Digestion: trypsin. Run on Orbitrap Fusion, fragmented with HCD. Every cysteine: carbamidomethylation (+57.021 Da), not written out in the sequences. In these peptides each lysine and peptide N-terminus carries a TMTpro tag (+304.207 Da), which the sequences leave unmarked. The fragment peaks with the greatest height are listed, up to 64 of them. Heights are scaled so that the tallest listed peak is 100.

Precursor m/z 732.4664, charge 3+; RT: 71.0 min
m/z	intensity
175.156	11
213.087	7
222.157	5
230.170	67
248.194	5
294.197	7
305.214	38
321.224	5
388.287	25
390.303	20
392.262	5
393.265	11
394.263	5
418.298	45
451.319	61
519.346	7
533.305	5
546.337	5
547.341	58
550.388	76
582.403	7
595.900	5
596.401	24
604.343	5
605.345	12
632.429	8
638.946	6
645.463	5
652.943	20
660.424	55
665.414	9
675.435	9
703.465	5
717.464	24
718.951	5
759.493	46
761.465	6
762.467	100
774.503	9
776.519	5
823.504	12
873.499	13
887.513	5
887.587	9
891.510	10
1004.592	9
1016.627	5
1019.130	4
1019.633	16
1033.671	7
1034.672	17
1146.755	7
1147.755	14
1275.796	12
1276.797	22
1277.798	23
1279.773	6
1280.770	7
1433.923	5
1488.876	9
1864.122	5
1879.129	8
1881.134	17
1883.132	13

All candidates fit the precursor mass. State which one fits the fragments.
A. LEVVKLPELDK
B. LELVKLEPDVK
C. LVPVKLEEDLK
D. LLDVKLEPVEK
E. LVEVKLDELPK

B fits best.

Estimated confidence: 99%
Ion assignments: 762.467 is y4, 550.388 is y2, 451.319 is y1, 547.341 is b2, 660.424 is b3, 759.493 is b4, 418.298 is b1, 305.214 is whole tag, 596.401 is b5^2, 717.464 is b7^2, 652.943 is b6^2, 390.303 is a1, 873.499 is y5-18, 823.504 is b9^2, 891.510 is y5, 1004.592 is y6, 774.503 is internal-ELVK, 665.414 is y3, 675.435 is internal-KLE, 632.429 is a3, 519.346 is a2, 213.087 is internal-PD, 645.463 is internal-LVK, 718.951 is y7^2, 1433.923 is b7